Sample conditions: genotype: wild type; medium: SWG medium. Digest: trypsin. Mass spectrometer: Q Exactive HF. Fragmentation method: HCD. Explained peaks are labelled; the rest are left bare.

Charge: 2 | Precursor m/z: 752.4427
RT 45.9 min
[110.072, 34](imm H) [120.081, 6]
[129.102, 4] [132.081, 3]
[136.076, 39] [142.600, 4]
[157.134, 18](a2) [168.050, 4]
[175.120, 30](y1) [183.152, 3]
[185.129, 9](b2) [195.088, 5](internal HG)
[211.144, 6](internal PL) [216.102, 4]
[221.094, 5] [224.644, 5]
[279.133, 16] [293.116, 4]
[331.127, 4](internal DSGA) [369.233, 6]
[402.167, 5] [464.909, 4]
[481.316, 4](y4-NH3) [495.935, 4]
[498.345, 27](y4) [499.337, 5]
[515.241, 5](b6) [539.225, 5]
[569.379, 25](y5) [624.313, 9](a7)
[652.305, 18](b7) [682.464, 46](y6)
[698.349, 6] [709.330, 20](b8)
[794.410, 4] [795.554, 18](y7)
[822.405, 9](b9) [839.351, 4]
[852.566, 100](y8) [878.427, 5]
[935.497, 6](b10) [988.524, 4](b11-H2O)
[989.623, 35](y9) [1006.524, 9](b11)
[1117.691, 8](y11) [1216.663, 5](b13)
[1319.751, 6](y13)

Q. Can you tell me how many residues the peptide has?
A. 15 residues long.

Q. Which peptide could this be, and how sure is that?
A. ALDSGAHGILAPLIR
Probability: 90%